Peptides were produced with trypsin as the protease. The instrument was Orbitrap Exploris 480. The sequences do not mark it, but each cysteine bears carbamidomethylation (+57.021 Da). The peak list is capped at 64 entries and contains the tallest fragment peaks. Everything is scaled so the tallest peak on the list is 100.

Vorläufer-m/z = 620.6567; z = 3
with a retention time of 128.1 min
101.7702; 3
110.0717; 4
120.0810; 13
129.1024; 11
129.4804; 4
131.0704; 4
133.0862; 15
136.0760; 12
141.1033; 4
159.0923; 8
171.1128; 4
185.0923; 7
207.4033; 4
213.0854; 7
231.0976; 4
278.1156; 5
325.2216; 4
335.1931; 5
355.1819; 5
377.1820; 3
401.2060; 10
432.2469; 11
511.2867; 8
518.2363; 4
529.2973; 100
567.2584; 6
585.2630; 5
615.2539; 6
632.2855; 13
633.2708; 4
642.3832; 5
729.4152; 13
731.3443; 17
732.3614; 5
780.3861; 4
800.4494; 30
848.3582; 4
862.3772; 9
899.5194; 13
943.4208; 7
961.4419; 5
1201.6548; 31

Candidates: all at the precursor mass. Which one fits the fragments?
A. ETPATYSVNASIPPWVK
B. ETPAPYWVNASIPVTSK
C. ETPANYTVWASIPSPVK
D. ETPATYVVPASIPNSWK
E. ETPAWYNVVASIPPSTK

E; ETPAWYNVVASIPPSTK. The number of matched b and y ions is 1 for A, 3 for B, 1 for C, 1 for D and 11 for E.

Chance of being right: 99%
Peak assignments:
y1-H2O	129.1024
immonium Y	136.0760
y3-H2O^2	159.0923
int(VA)	171.1128
int(PS)	185.0923
b2-H2O	213.0854
b2	231.0976
int(YN)	278.1156
y3	335.1931
int(YNV)	377.1820
y4	432.2469
y5-H2O	511.2867
int(PAWY)	518.2363
y5	529.2973
b5-H2O	567.2584
b5	585.2630
int(PAWYN)	632.2855
y6	642.3832
y7	729.4152
y8	800.4494
b7	862.3772
y9	899.5194
b8	961.4419